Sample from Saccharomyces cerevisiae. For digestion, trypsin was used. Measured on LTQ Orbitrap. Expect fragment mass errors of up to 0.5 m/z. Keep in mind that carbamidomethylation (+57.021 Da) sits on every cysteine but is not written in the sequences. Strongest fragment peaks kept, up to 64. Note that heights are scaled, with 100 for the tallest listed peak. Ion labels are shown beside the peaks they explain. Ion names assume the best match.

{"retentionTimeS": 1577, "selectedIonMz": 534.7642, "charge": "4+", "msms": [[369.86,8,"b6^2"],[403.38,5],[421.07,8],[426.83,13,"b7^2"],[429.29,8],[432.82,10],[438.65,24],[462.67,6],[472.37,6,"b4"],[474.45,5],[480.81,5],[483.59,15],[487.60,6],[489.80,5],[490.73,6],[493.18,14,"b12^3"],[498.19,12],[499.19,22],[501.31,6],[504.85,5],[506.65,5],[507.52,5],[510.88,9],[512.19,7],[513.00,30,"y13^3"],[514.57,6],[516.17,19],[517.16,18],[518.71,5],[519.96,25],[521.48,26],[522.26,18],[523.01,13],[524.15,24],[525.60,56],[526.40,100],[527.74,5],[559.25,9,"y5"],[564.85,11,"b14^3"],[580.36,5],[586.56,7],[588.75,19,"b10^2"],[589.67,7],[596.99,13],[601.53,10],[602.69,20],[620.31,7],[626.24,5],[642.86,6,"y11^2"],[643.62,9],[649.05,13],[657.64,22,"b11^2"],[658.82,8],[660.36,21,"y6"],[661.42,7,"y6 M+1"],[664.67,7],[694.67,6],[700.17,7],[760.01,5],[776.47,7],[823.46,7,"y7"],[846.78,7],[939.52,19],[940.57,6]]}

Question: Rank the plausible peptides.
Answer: RSNNEHNLPNHYTNLANK
Reliability: high, 99%
Close rivals: none in contention

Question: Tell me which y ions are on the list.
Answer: y5, y6, y7, y11 and y13.

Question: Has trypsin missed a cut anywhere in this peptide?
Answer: 1 (after R1).